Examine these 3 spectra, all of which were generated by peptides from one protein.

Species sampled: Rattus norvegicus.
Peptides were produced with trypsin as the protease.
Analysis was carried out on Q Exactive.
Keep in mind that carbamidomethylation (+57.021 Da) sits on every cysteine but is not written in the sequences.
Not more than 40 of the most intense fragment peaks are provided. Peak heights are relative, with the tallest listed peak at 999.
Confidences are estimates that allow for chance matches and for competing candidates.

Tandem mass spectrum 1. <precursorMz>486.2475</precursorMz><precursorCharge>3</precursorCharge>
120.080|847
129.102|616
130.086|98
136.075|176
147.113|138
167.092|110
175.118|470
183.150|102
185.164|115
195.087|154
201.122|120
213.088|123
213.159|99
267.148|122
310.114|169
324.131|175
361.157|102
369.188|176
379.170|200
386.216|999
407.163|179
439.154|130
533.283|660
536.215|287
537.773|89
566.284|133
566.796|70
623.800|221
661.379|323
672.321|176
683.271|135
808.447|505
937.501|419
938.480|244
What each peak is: 175.118 -> y1; 386.216 -> y3; 533.283 -> y4; 267.148 -> y4^2+; 661.379 -> y5; 808.447 -> y6; 937.501 -> y7; 537.773 -> y8^2+; 566.284 -> y9^2+; 623.800 -> y10^2+; 672.321 -> y11^2+; 369.188 -> y3-NH3; 183.150 -> a2; 167.092 -> internal-GH-CO; 195.087 -> internal-GH; 213.088 -> internal-PD; 310.114 -> internal-DGH; 324.131 -> internal-GHE; 439.154 -> internal-DGHE; 120.080 -> imm. F
Sequences that fit:
#1 LPDGHEFKFPNR | firm

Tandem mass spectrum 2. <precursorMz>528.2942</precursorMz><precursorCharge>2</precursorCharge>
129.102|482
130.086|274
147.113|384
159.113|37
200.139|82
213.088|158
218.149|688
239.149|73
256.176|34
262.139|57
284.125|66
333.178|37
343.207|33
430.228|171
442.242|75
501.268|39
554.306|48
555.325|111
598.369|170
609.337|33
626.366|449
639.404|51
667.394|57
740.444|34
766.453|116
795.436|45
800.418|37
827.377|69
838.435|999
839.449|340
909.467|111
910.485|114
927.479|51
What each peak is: 147.113 -> y1; 218.149 -> y2; 333.178 -> y3; 430.228 -> y4; 501.268 -> y5; 800.418 -> y8; 256.176 -> b2; 442.242 -> b4; 555.325 -> b5; 626.366 -> b6; 838.435 -> b8; 909.467 -> b9; 129.102 -> y1-H2O; 130.086 -> y1-NH3; 200.139 -> y2-H2O; 239.149 -> b2-NH3; 609.337 -> b6-NH3; 598.369 -> a6; 213.088 -> internal-PD; 284.125 -> internal-APD
Sequences that fit:
#1 VRGELAPDAK | firm

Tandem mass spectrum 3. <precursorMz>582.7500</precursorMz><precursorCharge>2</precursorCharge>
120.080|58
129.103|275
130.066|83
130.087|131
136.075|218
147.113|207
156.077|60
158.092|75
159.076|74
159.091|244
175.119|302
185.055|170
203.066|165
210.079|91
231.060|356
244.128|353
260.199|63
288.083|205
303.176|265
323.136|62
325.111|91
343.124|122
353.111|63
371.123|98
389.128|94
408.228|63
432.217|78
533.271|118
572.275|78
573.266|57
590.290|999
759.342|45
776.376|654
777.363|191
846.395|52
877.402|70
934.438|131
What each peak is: 175.119 -> y1; 303.176 -> y2; 432.217 -> y3; 533.271 -> y4; 590.290 -> y5; 776.376 -> y6; 877.402 -> y7; 934.438 -> y8; 231.060 -> b2; 288.083 -> b3; 389.128 -> b4; 158.092 -> y1-NH3; 572.275 -> y5-H2O; 573.266 -> y5-NH3; 759.342 -> y6-NH3; 371.123 -> b4-H2O; 203.066 -> a2; 159.076 -> internal-GT; 159.091 -> imm. W
Sequences that fit:
#1 DDGTWGTEQR | firm

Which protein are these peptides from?
Galectin-1 (Lgals1, P11762).

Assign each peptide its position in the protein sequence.
VRGELAPDAK (20-29), DDGTWGTEQR (65-74), LPDGHEFKFPNR (101-112).

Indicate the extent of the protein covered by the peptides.
Coverage 24% (32/135 residues).